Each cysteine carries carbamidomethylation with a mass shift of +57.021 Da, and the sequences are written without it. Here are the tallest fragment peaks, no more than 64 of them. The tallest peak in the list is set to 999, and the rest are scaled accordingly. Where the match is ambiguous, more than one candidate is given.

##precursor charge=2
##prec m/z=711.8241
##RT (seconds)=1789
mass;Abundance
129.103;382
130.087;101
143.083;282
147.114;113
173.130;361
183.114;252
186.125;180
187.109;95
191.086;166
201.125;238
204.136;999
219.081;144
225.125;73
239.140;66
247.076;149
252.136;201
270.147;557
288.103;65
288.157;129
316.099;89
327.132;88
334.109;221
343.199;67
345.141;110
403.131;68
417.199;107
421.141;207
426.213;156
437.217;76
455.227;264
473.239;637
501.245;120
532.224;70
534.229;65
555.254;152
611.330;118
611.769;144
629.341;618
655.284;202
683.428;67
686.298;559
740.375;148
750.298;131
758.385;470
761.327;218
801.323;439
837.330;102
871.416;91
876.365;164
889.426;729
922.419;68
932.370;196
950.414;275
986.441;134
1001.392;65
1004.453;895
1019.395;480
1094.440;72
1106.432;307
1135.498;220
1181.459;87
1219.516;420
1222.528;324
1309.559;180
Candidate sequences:
  ISSMDMERPGDGK, probability 99%
Modified residues: none
Molecular formula: C56H95N17O22S2
Error: +4.0 ppm
Bonds covered: 10 of 12
Protein: Frizzled-10 (FZD10, Q9ULW2)
Position in protein: 21-33
Protein's organism: Homo sapiens
Order not shown by the fragments: P9-D11
Fragment matches: {"129.103": "y1-H2O", "130.087": "y1-NH3", "147.114": "y1", "173.130": "a2", "183.114": "b2-H2O", "186.125": "y2-H2O", "187.109": "y2-NH3", "191.086": "int. SM-CO", "201.125": "b2", "204.136": "y2", "219.081": "int. SM", "247.076": "int. MD", "270.147": "b3-H2O", "288.157": "b3", "316.099": "int. SMD-H2O", "327.132": "int. PGDG", "334.109": "int. SMD", "421.141": "int. SSMD", "426.213": "int. RPGD", "455.227": "y5-H2O", "473.239": "y5", "532.224": "int. DMER", "534.229": "b5", "611.330": "y6-H2O", "611.769": "y11^2+", "629.341": "y6", "655.284": "y12^2+", "740.375": "y7-H2O", "758.385": "y7", "871.416": "y8-H2O", "889.426": "y8", "922.419": "a8", "950.414": "b8", "986.441": "y9-H2O", "1004.453": "y9", "1135.498": "y10", "1219.516": "b11", "1222.528": "y11", "1309.559": "y12"}

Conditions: Derived from Homo sapiens. Precursor fragmentation: HCD.